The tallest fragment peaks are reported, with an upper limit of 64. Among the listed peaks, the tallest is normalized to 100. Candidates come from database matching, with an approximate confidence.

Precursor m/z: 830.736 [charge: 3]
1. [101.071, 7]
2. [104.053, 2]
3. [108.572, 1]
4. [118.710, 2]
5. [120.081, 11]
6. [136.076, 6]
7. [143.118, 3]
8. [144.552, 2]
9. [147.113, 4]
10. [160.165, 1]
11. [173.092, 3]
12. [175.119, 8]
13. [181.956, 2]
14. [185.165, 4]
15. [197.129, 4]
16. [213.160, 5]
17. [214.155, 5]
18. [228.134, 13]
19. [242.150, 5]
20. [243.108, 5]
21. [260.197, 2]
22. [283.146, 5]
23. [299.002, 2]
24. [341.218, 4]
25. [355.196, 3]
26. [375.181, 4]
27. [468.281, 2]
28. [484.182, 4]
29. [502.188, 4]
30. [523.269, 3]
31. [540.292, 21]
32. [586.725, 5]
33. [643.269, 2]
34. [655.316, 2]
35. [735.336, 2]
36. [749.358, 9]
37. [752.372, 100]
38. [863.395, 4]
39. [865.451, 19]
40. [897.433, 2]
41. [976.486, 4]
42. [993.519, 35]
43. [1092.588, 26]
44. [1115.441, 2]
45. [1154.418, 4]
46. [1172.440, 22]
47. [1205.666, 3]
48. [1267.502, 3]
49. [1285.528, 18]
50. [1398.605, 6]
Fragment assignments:
  175.12 y1 +R
  540.29 y4 +AFF
  655.32 y5 +D
  752.37 y6 +P
  865.45 y7 +I
  993.52 y8 +Q
  1092.59 y9 +V
  1205.67 y10 +L
  243.11 b3 +GGQ
  502.19 b6 +GSD
  1115.44 b13
  1172.44 b14 +G
  1285.53 b15 +L
  1398.61 b16 +L
  523.27 y4-NH3
  735.34 y6-NH3
  976.49 y8-NH3
  484.18 b6-H2O
  1154.42 b14-H2O
  1267.50 b15-H2O
  185.17 int(LV-CO)
  213.16 int(LV)
  214.16 int(QI-CO)
  228.13 int(VQ)
  242.15 int(QI)
  341.22 int(LVQ)
  101.07 Q immonium
  120.08 F immonium
Shortlist: {"GGQGSDPDTGDGAGLLVQIPDAFFR": 0.99}
Calculated mass: 2489.1823 Da; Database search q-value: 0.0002; Source protein: Glutamate synthase [NADPH] large chain (gltA, P39812); Protein's organism: Bacillus subtilis; Precursor neutral mass: 2489.186 Da

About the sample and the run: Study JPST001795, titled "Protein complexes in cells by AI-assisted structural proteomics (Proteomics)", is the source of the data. Species of origin: Bacillus subtilis subsp. subtilis str. 168. Cells lysed with lysozyme and sonication, proteins precipitated with chloroform/methanol, reduced, alkylated with acrylamide and digested with LysC/trypsin, then cleaned on C18 StageTips; 90 min reversed-phase nanoLC on a Q Exactive HF with HCD. Recorded for this sample: strain: 168. The peptides come from proteins digested with trypsin.